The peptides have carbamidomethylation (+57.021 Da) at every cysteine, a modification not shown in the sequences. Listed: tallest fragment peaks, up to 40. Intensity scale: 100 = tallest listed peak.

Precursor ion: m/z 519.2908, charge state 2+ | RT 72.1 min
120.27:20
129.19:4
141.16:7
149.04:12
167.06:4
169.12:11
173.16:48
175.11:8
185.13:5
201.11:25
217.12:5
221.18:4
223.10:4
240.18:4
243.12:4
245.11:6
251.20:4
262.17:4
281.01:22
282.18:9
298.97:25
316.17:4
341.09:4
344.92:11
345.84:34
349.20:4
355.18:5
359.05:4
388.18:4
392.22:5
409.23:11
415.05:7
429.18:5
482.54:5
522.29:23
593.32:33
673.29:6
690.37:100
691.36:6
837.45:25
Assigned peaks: 120.27 -> imm F | 173.16 -> a2 | 175.11 -> y1 | 201.11 -> b2 | 245.11 -> y2-NH3 | 262.17 -> y2 | 345.84 -> y6^2 | 392.22 -> y3-NH3 | 409.23 -> y3 | 522.29 -> y4 | 593.32 -> y5 | 673.29 -> y6-NH3 | 690.37 -> y6 | 691.36 -> y6 iso1 | 837.45 -> y7
Peptide candidates:
#1 SLFPALFSR	99%
Explained intensity: 67%
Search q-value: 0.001
Termini: one end was not made by the enzyme
Order not shown by the fragments: S1-L2

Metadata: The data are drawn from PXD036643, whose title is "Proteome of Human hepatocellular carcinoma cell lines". Material from Homo sapiens was analysed. Recorded for this sample: run type: fraction series; strain: HCCLM3; material: cultured cells; health: hepatocellular carcinoma; medium: DMEM with 10% fetal bovine serum; extract: whole-cell lysate tryptic peptides, high-pH reversed-phase fractionated; fraction: 1. The proteins were cleaved with trypsin. Instrument = Q Exactive HF; fragmentation = HCD. Low-resolution MS/MS; allow 0.5 m/z on fragment masses.